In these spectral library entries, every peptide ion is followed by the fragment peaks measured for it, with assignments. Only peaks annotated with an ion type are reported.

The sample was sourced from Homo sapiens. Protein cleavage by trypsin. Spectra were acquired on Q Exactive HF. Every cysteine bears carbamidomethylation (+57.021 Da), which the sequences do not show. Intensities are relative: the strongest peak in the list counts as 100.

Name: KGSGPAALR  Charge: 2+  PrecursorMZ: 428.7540
1. 158.092|4 <y1-17>
2. 169.097|5 <b2-17>
3. 175.119|37 <y1>
4. 186.124|14 <b2>
5. 288.203|4 <y2>
6. 420.238|20 <p-17^2+>
7. 527.330|15 <y5>
8. 584.349|17 <y6>
9. 671.383|32 <y7>
10. 710.392|4 <y8-18>
11. 728.404|100 <y8>
Estimated probability: 99%

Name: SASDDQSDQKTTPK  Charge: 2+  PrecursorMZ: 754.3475
1. 129.103|17 <y1-18>
2. 131.082|62 <a2>
3. 147.113|15 <y1>
4. 159.077|58 <b2>
5. 203.066|9 <int(SD)>
6. 226.156|13 <y2-18>
7. 244.166|100 <y2>
8. 246.109|11 <b3>
9. 318.095|15 <int(SDD)>
10. 345.213|19 <y3>
11. 446.262|10 <y4>
12. 508.258|13 <y9-17^2+>
13. 675.308|19 <y12^2+>
Estimated probability: 99%

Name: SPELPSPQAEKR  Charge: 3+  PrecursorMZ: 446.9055
1. 102.055|10 <immonium E>
2. 157.097|69 <a2>
3. 158.092|10 <y1-17>
4. 175.119|47 <y1>
5. 185.092|62 <b2>
6. 199.107|10 <int(PE-28)>
7. 226.119|7 <int(PQ)>
8. 227.103|36 <int(PE)>
9. 296.125|6 <b3-18>
10. 303.214|25 <y2>
11. 314.136|45 <b3>
12. 340.187|9 <int(PEL)>
13. 364.706|100 <y6^2+>
14. 408.222|20 <y7^2+>
15. 417.893|6 <y11^3+>
16. 456.748|51 <y8^2+>
17. 503.293|44 <y4>
18. 513.290|8 <y9^2+>
19. 524.269|7 <b5>
20. 631.347|23 <y5>
21. 728.404|59 <y6>
22. 815.431|24 <y7>
Estimated probability: 99%

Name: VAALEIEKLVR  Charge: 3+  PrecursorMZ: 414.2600
1. 143.117|34 <a2>
2. 157.134|48 <int(AL-28)>
3. 171.113|26 <b2>
4. 175.119|45 <y1>
5. 185.128|34 <int(AL)>
6. 243.134|29 <int(LE)>
7. 387.272|30 <y3>
8. 500.310|34 <y8^2+>
9. 515.367|26 <y4>
10. 535.834|48 <y9^2+>
11. 571.349|41 <y10^2+>
12. 644.406|92 <y5>
13. 757.493|100 <y6>
14. 886.532|85 <y7>
Estimated probability: 99%